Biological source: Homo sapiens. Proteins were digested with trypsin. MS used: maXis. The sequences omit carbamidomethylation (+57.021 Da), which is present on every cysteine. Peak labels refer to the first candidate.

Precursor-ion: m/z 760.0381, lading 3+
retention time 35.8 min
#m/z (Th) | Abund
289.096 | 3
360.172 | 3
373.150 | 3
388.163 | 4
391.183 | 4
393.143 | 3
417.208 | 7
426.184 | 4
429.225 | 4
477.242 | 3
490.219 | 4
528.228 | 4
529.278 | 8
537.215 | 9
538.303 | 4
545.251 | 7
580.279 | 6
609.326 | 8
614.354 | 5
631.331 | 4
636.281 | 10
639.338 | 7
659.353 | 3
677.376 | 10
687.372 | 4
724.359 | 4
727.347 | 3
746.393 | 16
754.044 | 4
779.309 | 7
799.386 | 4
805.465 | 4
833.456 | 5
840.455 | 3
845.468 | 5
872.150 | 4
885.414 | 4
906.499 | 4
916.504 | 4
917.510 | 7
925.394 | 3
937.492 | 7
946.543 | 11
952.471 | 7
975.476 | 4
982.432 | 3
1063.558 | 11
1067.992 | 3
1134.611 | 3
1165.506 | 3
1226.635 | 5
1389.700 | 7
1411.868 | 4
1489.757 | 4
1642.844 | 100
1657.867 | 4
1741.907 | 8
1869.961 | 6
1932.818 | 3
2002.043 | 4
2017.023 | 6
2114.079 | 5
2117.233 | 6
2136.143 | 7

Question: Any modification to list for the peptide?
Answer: No modification to report.

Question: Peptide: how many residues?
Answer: Residues: 19.

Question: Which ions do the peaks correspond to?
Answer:
mz,ion
538.303,y4
609.326,y5 +A
746.393,y6 +H
845.468,y7 +V
916.504,y8 +A
1063.558,y9 +F
1226.635,y10 +Y
1389.700,y11 +Y
1642.844,y14 +PGV
1741.907,y15 +V
1869.961,y16 +Q
537.215,b4
636.281,b5 +V
754.044,precursor-H2O+++
289.096,int. CQ
388.163,int. CQV
580.279,int. PGVYY
727.347,int. PGVYYF

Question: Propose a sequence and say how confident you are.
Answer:
1. FTCQVPGVYYFAVHATVYR, highly likely, 90%

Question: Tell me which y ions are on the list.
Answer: y4, y5, y6, y7, y8, y9, y10, y11, y14, y15 and y16.